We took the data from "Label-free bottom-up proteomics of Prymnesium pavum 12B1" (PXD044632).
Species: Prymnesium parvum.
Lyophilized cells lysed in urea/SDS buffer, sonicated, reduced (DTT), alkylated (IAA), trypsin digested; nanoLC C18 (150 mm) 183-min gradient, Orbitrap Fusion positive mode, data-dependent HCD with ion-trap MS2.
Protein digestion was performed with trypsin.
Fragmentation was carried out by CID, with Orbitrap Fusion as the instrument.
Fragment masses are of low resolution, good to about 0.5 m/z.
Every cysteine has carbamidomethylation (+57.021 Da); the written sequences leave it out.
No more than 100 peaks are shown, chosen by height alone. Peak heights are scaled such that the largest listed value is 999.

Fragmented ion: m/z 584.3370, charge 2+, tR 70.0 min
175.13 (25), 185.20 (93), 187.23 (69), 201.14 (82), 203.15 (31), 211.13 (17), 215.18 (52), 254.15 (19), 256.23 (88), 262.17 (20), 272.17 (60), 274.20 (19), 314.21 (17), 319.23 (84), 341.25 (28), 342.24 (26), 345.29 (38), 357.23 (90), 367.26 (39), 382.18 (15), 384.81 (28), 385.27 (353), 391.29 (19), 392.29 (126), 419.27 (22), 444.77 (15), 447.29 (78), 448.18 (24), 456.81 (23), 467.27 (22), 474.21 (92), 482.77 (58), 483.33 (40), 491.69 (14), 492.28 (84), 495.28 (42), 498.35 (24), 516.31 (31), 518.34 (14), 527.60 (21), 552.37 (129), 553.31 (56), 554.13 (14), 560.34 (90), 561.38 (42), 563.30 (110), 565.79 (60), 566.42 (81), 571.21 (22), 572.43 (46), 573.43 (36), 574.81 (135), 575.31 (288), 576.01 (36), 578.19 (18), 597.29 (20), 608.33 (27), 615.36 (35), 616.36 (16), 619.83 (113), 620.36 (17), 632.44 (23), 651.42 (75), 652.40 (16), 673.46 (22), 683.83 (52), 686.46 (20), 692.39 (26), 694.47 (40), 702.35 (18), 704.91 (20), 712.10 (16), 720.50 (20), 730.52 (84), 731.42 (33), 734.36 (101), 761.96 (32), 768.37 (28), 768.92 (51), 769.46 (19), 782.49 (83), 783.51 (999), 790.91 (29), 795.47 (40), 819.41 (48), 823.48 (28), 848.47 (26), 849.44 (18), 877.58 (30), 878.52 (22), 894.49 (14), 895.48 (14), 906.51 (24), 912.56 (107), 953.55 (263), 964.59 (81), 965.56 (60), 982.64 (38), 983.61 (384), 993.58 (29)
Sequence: AIAEPIVEAVR
Confidence: confident
Modified residues: none
Chemical formula: C52H90N14O16
Precursor error: -5.5 ppm
Backbone bonds with an ion: 8 of 10
Taxon: Prymnesium parvum
Neutral mass: 1166.659 Da
Marked peaks: 175.13 y1, 185.20 b2, 256.23 b3, 274.20 y2, 345.29 y3, 357.23 a4, 367.26 b4-H2O, 385.27 b4, 392.29 y7^2, 456.81 y8^2, 474.21 y4, 492.28 y9^2, 575.31 prec-H2O^2, 686.46 y6, 694.47 b7, 783.51 y7, 795.47 a8, 823.48 b8, 912.56 y8, 983.61 y9, 993.58 b10